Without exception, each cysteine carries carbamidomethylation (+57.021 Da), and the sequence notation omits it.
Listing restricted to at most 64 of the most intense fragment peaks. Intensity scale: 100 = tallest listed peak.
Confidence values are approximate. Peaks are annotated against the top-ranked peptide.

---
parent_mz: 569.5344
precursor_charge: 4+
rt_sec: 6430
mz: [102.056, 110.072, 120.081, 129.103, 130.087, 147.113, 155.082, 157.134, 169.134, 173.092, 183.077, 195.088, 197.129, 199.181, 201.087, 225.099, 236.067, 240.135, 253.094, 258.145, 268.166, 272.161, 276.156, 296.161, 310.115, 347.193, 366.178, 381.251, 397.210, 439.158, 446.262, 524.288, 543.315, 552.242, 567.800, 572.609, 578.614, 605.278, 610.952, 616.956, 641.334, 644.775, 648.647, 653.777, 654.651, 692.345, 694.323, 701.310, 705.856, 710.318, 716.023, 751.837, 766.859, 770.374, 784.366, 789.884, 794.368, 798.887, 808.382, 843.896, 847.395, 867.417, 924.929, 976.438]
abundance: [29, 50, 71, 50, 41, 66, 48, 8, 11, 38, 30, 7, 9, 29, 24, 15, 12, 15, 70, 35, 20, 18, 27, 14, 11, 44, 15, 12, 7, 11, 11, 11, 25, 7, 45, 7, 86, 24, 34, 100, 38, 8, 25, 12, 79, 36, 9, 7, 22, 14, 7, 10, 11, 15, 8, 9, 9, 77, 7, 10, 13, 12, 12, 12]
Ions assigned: {"a1": 102.056, "H immonium": 110.072, "F immonium": 120.081, "y1-18": 129.103, "y1-17": 130.087, "y1": 147.113, "internal-PV-28": 169.134, "a2": 173.092, "b2-18": 183.077, "internal-HG": 195.088, "internal-PV": 197.129, "b2": 201.087, "internal-DH-28": 225.099, "internal-DH": 253.094, "y2-18": 258.145, "internal-PVA": 268.166, "y5^2": 272.161, "y2": 276.156, "b3-18": 296.161, "internal-DHG": 310.115, "y3": 347.193, "internal-IDH": 366.178, "internal-PVAE": 397.210, "internal-DHGE": 439.158, "y4": 446.262, "y10^2": 524.288, "y5": 543.315, "y11^2": 567.800, "y16^3": 578.614, "y17^3": 616.956, "y12^2": 641.334, "y18^3": 654.651, "y19^3": 692.345, "y13^2": 705.856, "y20^3": 716.023, "y14^2": 770.374, "b15-18^2": 784.366, "y15-18^2": 789.884, "y15^2": 798.887, "b8-18": 847.395, "y16^2": 867.417, "y17^2": 924.929, "b9-18": 976.438}
Peptide: EALIDHGEEFSGRGSFPVAEK (prob. 0.99)
Molecular formula: C100H151N27O34; Calculated monoisotopic mass: 2274.0917 Da; Precursor error: +7.4 ppm; From protein: Cytochrome P450 2C18 (CYP2C18, P33260); Observed mass: 2274.108 Da

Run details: The sample is from Homo sapiens. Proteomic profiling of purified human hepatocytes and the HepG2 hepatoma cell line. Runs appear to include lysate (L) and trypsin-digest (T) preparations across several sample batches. Conditions of this sample: method: Q Exactive, LC-MS/MS. Digested with trypsin. Ions fragmented via HCD.